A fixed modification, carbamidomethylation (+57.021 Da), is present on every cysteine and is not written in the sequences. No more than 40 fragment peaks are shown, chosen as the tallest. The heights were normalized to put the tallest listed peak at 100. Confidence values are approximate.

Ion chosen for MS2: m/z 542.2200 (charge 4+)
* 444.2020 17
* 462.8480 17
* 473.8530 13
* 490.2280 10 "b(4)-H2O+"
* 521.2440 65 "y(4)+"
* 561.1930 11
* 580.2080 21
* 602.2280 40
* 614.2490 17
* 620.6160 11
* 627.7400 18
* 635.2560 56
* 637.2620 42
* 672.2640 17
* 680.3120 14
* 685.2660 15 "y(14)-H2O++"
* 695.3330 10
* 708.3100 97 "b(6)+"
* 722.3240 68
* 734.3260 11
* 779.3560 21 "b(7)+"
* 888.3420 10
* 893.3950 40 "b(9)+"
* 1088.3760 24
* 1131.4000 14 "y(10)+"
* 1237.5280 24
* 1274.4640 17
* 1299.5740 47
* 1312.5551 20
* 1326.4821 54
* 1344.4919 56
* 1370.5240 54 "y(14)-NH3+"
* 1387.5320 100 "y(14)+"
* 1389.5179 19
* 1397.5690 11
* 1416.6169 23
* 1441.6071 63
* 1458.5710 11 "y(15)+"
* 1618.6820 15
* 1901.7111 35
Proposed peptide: TYKDEAAGGAAAGTQAESMQR, carrying an iron(III) ion in place of three protons (+52.911 Da) at an undetermined site
Est. probability: 0.40

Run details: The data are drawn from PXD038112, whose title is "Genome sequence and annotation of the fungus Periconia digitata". The sample analysed here came from Periconia digitata. Experimental condition: strain: Y3 (CNCM I-4278); material: mycelium. Digest: trypsin. Instrument for these spectra: timsTOF Pro.